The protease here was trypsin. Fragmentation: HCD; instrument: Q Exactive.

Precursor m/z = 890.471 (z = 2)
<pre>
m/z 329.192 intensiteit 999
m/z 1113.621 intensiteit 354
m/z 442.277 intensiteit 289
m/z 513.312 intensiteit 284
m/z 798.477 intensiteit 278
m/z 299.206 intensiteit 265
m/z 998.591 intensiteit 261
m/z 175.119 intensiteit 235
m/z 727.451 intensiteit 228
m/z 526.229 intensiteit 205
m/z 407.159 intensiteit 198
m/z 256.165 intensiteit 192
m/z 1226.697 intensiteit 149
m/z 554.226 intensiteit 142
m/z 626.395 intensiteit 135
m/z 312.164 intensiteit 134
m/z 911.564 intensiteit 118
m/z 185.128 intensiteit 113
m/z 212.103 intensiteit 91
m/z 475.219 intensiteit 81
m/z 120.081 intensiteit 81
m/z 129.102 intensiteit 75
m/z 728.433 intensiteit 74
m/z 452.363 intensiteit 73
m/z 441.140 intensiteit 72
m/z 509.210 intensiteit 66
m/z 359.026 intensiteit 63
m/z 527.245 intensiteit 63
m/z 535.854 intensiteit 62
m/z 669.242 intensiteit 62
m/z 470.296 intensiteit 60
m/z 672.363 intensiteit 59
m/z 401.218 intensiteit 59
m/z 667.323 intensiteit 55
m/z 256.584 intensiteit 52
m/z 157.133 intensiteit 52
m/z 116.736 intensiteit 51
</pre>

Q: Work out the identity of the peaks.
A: y1+ +R at 175.119, y3+ +PG at 329.192, y4+ +L at 442.277, y5+ +A at 513.312, y6+ +L at 626.395, y7+ +T at 727.451, y8+ +A at 798.477, y9+ +L at 911.564, y10+ +S at 998.591, y11+ +D at 1113.621, y12+ +L at 1226.697, b2+ +LA at 185.128, b3+ +A at 256.165, b4+ +C(+47.98) at 407.159, b5+ +F at 554.226, y3-NH3+ at 312.164, a2+ at 157.133, a5+ at 526.229, AAC(+47.98)F internal at 441.140, immonium F at 120.081

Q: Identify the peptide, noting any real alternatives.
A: LAAC(+47.98)FLDSLATLALPGR
Conf.: strong
Lower-ranked matches: n/a

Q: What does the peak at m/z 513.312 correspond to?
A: The peak at m/z 513.312 is the ion y5+, which here means the last 5 residues (ALPGR), charge 1+.

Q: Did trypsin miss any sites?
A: There are none.